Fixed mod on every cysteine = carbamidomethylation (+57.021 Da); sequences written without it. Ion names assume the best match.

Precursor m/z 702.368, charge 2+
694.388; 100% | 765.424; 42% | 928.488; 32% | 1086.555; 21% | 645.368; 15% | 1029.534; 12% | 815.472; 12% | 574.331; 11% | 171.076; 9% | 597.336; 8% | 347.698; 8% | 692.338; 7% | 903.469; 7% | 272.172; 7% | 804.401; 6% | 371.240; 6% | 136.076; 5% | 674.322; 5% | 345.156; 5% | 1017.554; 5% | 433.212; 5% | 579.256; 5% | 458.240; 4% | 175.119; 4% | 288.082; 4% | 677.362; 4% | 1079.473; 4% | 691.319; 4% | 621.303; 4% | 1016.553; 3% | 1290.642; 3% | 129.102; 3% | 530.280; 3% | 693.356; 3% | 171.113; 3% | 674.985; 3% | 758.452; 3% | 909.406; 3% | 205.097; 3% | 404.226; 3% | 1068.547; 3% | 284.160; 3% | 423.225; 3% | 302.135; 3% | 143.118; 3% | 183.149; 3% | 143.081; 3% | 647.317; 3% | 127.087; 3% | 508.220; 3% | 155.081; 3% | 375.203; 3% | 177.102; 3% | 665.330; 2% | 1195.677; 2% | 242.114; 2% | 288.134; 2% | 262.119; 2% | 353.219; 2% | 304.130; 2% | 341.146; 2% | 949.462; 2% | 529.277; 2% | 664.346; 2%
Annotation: 175.12 (y1+ +R); 272.17 (y2+ +P); 371.24 (y3+ +V); 597.34 (y5+ +PE); 694.39 (y6+ +P); 347.70 (y6++); 765.42 (y7+ +A); 928.49 (y8+ +Y); 1029.53 (y9+ +T); 1086.56 (y10+ +G); 1290.64 (y12+ +GF); 171.11 (b2+ +LG); 375.20 (b4+ +FG); 677.36 (y6-NH3+); 1068.55 (y10-H2O+); 458.24 (b5-H2O+); 621.30 (b6-H2O+); 692.34 (b7-H2O+); 143.12 (a2+); 177.10 (GF-CO internal); 205.10 (GF internal); 262.12 (GFG internal); 423.23 (PPEV internal); 136.08 (immonium Y)
Hits:
* LGFGTYAPPEVPR [99%]
Molecular formula: C66H98N16O18 | Monoisotopic mass: 1402.7245 Da | Matched intensity: 64% | Backbone bonds with an ion: 11 of 12 | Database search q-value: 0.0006 | Specificity: one end was not made by the enzyme | Order not fixed by the main ion series: P9-E10

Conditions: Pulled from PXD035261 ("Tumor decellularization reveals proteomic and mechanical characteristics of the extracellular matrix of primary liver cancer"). Source species: Homo sapiens. The peptides result from digestion with trypsin. The fragmentation method was HCD, and the measurements were made on Orbitrap Fusion Lumos.